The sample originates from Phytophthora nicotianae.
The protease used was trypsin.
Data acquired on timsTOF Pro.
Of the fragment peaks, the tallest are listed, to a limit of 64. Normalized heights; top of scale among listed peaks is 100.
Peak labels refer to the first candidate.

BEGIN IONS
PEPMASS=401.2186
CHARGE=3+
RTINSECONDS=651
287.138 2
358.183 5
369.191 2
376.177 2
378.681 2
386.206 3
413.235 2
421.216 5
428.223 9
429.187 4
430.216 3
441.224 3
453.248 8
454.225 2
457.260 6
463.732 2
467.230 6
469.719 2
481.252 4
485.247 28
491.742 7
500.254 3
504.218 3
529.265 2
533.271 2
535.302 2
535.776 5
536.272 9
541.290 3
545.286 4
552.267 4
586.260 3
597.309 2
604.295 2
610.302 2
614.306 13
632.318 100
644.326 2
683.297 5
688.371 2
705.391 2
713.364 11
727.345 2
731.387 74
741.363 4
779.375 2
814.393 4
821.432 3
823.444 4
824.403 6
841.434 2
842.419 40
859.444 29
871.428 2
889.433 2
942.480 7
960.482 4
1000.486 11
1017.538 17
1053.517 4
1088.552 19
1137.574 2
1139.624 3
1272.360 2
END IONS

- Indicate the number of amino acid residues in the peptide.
  12 amino acid residues.

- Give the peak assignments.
  632.318  y6
731.387  y7
842.419  y8-17
859.444  y8
485.247  y5
1088.552  y11
614.306  y6-18
713.364  y7-18
1000.486  y10-17
428.223  y4
536.272  y11-17^2+
453.248  b5-18
942.480  y9-18
467.230  y5-18
535.776  y11-18^2+
421.216  y8-18^2+
429.187  int. FGHS
960.482  y9
441.224  int. VFGH
500.254  y10-18^2+
386.206  int. GTQV
287.138  int. GTQ
454.225  b5-17
841.434  y8-18

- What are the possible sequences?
  #1 LAGTQVFGHSGK: 0.99

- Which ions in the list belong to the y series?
  y4, y5, y6, y7, y8, y9 and y11.

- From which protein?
  Peptidase C1A papain C-terminal domain-containing protein (L917_10703, W2KZW9), residues 434 to 445 (shared; other genes: 2).